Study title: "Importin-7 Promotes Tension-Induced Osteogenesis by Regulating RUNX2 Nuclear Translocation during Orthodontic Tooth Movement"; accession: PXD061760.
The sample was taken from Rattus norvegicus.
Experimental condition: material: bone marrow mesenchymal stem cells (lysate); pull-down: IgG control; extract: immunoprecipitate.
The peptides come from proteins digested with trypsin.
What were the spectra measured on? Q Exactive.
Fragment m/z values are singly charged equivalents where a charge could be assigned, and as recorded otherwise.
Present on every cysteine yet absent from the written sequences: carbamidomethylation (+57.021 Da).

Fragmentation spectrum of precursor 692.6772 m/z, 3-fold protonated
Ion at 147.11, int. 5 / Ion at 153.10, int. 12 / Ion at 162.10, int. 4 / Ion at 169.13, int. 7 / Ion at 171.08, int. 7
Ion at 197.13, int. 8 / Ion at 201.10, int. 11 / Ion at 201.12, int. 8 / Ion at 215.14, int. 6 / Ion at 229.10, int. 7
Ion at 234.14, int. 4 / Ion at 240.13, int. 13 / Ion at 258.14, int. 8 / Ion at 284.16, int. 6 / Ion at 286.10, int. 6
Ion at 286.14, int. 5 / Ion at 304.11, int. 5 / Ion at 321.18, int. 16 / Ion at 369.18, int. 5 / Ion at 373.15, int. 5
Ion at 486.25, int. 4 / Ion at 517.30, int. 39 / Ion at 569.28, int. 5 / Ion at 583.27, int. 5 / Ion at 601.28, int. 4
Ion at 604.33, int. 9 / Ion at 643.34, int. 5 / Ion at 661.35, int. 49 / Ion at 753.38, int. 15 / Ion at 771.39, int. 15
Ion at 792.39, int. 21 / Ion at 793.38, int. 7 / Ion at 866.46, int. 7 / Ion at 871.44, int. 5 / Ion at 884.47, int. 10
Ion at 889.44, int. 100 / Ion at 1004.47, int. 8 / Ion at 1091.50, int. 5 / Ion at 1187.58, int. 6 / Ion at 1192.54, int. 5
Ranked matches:
#1 EKEVDGLLTSDPMGSPVSSK (prob. 99%)
Formula: C87H146N22O34S | Calculated monoisotopic mass: 2075.0093 Da | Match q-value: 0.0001 | Observed mass: 2075.010 Da
Assigned peaks:
y9: 889.44
y7: 661.35
y5: 517.30
y8: 792.39
y3: 321.18
b7-H2O: 753.38
b7: 771.39
b2-H2O: 240.13
internal PM-CO: 201.10
b8: 884.47
y6: 604.33
internal PV: 197.13
y10: 1004.47
b2: 258.14
internal PM: 229.10
internal PV-CO: 169.13
b8-H2O: 866.46
b11: 1187.58
internal SPV: 284.16
internal TSD-H2O: 286.10
internal LT: 215.14
b3-H2O: 369.18
y1: 147.11
internal DGL: 286.14
b5-H2O: 583.27
y9-H2O: 871.44
y12: 1192.54
y11: 1091.50
internal TSD: 304.11
internal PMGSPV: 569.28
y7-H2O: 643.34
internal PMGS: 373.15
y2: 234.14
b4: 486.25
b5: 601.28